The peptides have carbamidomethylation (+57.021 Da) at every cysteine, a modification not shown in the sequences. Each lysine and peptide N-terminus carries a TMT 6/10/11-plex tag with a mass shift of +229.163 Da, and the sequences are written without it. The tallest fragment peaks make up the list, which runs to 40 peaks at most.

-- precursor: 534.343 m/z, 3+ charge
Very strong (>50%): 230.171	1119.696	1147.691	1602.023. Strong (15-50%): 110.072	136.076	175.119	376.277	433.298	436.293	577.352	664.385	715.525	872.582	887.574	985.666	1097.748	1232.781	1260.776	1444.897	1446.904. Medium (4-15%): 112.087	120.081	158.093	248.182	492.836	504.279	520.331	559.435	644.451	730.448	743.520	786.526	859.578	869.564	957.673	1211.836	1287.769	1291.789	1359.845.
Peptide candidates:
- KGVQLLLSER [secure]
Molecular formula: C66[13C]8H131N17[15N]2O19; Matched intensity: 26%; Backbone bonds with an ion: 6 of 9; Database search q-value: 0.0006; Protein: Ferroptosis suppressor protein 1 (AIFM2, Q9BRQ8); Species: Homo sapiens; Order not shown by the fragments: K1-G2, L7-E9
Assignments:
| m/z | ion |
|---|---|
| 112.087 | Imm-R-NH3 |
| 158.093 | y1-NH3 |
| 175.119 | y1 |
| 230.171 | cleaved tag |
| 436.293 | b4++ |
| 492.836 | b5++ |
| 504.279 | y4 |
| 559.435 | a1 |
| 644.451 | b2 |
| 715.525 | a3 |
| 730.448 | y6 |
| 743.520 | b3 |
| 1097.748 | b6 |

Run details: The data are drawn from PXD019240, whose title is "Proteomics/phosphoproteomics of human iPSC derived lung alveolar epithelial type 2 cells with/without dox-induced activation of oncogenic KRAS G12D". Sample organism: Homo sapiens. Recorded for this sample: strain: iPSC line with NKX2-1 GFP and SFTPC tdTomato reporters; material: iPSC-derived alveolar epithelial type 2 cells; genotype: doxycycline-inducible KRAS G12D in AAVS1; extract: whole proteome; tmt mix: doxycycline vs vehicle. Cleavage enzyme: trypsin. Instrument used: Q Exactive HF-X. Processing: isotope clusters collapsed and converted to charge 1; other peaks left as measured.